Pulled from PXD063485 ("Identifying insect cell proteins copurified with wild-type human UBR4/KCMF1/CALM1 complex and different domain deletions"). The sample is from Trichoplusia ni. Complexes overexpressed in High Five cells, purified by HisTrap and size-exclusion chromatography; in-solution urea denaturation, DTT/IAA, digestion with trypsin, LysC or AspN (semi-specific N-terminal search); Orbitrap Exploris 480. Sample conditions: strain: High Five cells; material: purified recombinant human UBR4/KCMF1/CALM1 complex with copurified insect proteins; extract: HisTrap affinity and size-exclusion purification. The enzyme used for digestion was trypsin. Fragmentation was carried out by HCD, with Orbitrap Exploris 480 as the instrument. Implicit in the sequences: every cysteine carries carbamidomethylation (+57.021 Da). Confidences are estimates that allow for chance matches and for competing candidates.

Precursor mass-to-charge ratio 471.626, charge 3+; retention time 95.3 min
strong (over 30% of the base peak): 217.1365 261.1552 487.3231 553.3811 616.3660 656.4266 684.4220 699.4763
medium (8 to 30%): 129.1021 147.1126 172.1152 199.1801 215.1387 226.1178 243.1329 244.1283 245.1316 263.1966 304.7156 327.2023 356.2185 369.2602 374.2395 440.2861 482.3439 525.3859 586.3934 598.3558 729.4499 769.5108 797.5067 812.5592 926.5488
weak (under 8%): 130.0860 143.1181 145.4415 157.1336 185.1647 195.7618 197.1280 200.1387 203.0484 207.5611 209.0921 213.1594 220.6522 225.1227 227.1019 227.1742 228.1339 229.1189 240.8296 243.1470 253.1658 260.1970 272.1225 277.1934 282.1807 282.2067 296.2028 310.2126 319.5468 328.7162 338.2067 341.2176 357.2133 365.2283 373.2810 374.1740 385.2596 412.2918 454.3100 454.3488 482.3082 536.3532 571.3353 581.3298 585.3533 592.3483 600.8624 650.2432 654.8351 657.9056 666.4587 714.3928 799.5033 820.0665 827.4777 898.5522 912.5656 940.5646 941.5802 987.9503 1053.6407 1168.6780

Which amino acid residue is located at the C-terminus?
The residue is lysine (K).

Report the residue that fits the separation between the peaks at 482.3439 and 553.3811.
The difference is 71.0372, which corresponds to alanine (A), residue mass 71.0371.

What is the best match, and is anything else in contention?
#1 VLRLAMIELINK	confident

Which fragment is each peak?
  129.1021 y1-H2O
  130.0860 y1-NH3
  147.1126 y1
  185.1647 a2
  199.1801 internal LI-CO
  200.1387 internal IN-CO
  213.1594 b2
  215.1387 internal IE-CO
  217.1365 internal MI-CO
  225.1227 internal IE-H2O
  227.1742 internal LI
  228.1339 internal IN
  243.1329 internal IE
  243.1470 y2-H2O
  244.1283 y2-NH3
  245.1316 internal MI
  261.1552 y2
  277.1934 b5++
  338.2067 internal IEL-H2O
  341.2176 internal LIN
  356.2185 internal IEL
  357.2133 y3-NH3
  365.2283 y6++
  369.2602 b3
  374.1740 internal MIE
  374.2395 y3
  454.3100 internal LRLA
  454.3488 a4
  482.3439 b4
  487.3231 y4
  525.3859 a5
  536.3532 b5-NH3
  553.3811 b5
  592.3483 y10-NH3++
  598.3558 y5-H2O
  600.8624 y10++
  616.3660 y5
  656.4266 a6
  684.4220 b6
  729.4499 y6
  769.5108 a7
  797.5067 b7
  898.5522 a8
  926.5488 b8

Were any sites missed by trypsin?
missed=1; after R3.